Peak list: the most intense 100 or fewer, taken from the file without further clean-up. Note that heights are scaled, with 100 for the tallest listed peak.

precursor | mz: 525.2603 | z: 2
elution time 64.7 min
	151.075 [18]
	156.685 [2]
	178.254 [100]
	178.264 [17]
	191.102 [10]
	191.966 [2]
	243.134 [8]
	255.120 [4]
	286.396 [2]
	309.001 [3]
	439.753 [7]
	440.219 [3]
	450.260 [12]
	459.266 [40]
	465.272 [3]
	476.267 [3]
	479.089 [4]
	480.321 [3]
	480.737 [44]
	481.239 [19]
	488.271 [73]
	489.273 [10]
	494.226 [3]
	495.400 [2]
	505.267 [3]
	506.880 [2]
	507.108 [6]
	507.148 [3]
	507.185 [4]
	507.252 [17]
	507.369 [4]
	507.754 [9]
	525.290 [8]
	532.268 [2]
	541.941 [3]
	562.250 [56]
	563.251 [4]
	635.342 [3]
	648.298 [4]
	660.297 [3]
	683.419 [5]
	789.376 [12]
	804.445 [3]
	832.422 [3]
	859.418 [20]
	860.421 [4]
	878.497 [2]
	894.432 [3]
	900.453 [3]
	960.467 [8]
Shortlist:
  IEGDFPSLTA, probability 99%
Modified residues: none; Molecular formula: C47H72N10O17; Theoretical neutral mass: 1048.5077 Da; Precursor error: -1.6 ppm; Matched intensity: 36%; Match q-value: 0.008; Organism: Homo sapiens; Neutral mass: 1048.506 Da; Residues the ladder does not order: I1-E2, G3-D4, P6-L8
Peak identities: 191.102: y2+ | 488.271: y5+ | 635.342: y6+ | 243.134: b2+ | 562.250: b5+ | 859.418: b8+ | 960.467: b9+ | 789.376: y8-H2O+ | 489.273: y5+ M+1 | 563.251: b5+ M+1 | 860.421: b8+ M+1

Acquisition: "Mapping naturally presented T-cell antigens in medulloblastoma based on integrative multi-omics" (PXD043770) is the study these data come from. organism=Homo sapiens. Sample conditions: material: brain tumor tissue; clinical group: medulloblastoma; extract: HLA class I immunoprecipitation (W6/32). Proteolytic digestion was not part of the sample preparation. How were the spectra acquired? On Orbitrap Fusion Lumos, using CID.